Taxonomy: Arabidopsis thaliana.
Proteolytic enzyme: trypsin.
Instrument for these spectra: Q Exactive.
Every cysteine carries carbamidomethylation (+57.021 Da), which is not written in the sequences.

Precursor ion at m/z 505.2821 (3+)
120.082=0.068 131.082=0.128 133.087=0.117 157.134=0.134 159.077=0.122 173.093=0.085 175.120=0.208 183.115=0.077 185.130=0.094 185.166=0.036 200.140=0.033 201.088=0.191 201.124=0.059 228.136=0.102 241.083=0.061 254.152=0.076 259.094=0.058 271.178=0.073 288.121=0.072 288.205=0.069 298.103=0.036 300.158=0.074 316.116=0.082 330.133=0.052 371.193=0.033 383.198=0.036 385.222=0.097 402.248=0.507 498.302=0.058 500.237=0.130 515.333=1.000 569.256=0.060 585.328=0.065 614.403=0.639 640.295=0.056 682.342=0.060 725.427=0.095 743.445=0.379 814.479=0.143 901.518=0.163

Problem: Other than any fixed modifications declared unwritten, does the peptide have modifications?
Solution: The answer is no.

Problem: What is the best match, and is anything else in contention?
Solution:
1) LAEEGISAEVINLR [99%]

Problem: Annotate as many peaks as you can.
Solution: 515.333 is y4 | 614.403 is y5 | 402.248 is y3 | 743.445 is y6 | 175.120 is y1 | 201.088 is int(AE) | 901.518 is y8 | 814.479 is y7 | 157.134 is a2 | 500.237 is b5 | 131.082 is int(SA-CO) | 159.077 is int(SA) | 228.136 is int(IN) | 385.222 is y3-NH3 | 185.130 is b2 | 173.093 is int(AE-CO) | 316.116 is int(EEG) | 183.115 is int(IS-H2O) | 300.158 is int(EGI) | 271.178 is y2-NH3 | 288.121 is int(SAE) | 288.205 is y2 | 241.083 is int(EE-H2O) | 682.342 is b7-H2O | 201.124 is int(IS) | 498.302 is y4-NH3 | 259.094 is int(EE) | 330.133 is int(AEE) | 298.103 is int(EEG-H2O) | 200.140 is int(IN-CO)

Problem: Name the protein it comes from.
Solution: Pyruvate dehydrogenase E1 component subunit beta-1, mitochondrial (PDH2, Q38799), residues 259 to 272; the same sequence is also encoded elsewhere (other genes: 1).

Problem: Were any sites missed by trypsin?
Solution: Missed sites: 0.

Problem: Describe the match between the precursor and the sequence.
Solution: Compared with the calculated m/z (505.2789), the error amounts to +6.4 ppm.

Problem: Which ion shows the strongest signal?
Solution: It is y4 at m/z 515.333: the last 4 residues (INLR), charge 1+.